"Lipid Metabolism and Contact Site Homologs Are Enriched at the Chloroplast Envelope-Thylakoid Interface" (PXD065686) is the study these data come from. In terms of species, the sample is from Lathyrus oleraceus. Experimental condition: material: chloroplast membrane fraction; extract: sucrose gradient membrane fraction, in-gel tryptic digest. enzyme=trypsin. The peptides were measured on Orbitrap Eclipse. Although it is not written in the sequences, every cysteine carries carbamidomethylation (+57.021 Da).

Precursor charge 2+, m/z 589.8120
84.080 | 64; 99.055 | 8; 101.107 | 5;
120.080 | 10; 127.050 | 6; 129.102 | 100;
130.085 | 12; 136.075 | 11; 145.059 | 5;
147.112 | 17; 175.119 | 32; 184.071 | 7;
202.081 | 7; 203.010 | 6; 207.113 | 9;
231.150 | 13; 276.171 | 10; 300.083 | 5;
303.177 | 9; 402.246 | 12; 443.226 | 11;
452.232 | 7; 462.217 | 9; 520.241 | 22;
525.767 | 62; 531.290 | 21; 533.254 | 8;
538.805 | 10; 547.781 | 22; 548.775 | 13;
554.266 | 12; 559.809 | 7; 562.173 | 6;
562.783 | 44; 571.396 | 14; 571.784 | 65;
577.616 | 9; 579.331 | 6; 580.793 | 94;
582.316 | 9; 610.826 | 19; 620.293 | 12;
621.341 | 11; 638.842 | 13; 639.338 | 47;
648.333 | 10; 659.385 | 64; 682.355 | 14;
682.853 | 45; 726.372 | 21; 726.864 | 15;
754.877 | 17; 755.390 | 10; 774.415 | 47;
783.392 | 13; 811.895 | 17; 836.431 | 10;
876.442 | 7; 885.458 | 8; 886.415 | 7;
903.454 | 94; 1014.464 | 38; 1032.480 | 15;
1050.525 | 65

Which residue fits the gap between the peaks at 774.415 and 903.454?
For a gap of 129.039, the match is glutamate (E), with residue mass 129.043.

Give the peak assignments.
y1	175.119
y2	303.177
y3	402.246
y4	531.290
y5	659.385
y6	774.415
y7	903.454
y7++	452.232
y8	1050.525
y8++	525.767
b2	276.171
b4	520.241
b5	648.333
b7	876.442
y7-NH3	886.415
y7-H2O++	443.226
a1	101.107
imm. K-NH3	84.080
imm. F	120.080

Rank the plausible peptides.
KFEDKEVQR - 0.99

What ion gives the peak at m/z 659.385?
The peak at m/z 659.385 comes from y5, that is, the last 5 residues (KEVQR), charge 1+.

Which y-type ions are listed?
y1, y2, y3, y4, y5, y6, y7 and y8.

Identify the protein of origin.
Luminal-binding protein 4 (KIW84_070671, A0A9D4ZUR5, Pisum sativum), residues 122 to 130.